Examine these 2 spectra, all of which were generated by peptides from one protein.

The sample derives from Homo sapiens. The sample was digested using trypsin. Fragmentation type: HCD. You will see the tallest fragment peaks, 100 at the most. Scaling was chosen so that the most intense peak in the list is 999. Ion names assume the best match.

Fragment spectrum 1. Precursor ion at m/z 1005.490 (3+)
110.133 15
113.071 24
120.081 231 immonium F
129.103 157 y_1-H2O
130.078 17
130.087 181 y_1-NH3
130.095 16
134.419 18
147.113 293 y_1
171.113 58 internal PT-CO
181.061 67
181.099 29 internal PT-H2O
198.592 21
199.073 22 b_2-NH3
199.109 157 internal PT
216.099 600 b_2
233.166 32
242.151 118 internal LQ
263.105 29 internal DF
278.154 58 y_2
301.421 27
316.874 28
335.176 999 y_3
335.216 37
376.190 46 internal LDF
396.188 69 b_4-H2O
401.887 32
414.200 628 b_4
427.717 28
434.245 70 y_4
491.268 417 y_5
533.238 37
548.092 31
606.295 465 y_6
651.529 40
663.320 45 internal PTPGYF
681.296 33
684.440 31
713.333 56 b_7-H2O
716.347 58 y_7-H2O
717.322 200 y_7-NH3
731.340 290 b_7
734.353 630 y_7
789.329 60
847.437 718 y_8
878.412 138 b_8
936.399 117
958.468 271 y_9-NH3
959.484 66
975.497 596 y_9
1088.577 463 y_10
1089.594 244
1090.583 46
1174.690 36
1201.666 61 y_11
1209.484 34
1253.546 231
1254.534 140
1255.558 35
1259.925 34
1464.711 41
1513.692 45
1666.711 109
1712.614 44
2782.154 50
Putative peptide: SQPTPGYFTDDQTLDFLLQIQDGVGMK
Estimated confidence: 99%
Competing matches: -

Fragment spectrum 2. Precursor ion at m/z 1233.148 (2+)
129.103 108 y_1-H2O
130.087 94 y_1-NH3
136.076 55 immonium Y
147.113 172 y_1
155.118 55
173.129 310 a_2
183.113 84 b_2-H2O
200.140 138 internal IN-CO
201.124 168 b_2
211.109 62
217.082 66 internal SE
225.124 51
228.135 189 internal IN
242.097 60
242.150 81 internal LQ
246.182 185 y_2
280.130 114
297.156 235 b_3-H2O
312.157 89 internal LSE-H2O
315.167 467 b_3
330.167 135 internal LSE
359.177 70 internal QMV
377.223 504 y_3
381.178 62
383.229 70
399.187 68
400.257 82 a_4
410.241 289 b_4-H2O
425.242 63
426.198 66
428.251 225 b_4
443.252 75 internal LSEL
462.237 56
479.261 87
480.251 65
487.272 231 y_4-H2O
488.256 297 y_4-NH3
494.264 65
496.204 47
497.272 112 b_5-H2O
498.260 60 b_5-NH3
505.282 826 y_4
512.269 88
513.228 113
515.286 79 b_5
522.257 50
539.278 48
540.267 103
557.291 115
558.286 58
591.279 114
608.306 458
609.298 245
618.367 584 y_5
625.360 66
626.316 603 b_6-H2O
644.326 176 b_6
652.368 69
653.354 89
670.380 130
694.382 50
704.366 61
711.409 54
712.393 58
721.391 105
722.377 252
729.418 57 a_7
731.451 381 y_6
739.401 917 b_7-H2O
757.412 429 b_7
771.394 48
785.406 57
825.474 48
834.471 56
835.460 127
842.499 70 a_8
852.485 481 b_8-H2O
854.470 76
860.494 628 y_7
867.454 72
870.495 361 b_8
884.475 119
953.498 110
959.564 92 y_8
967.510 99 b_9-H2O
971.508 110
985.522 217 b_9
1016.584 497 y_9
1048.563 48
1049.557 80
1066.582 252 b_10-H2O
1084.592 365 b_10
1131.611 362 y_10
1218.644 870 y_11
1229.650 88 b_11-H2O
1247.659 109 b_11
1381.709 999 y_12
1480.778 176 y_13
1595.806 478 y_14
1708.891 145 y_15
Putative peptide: SINLSELIDVYSDGVELLQMVK
Estimated confidence: 99%
Competing matches: -

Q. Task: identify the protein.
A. Protein FAM234B (FAM234B, A2RU67).

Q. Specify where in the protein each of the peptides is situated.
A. SINLSELIDVYSDGVELLQMVK (370-391), SQPTPGYFTDDQTLDFLLQIQDGVGMK (429-455).

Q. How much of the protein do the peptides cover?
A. 8% of the sequence (49 out of 622 residues).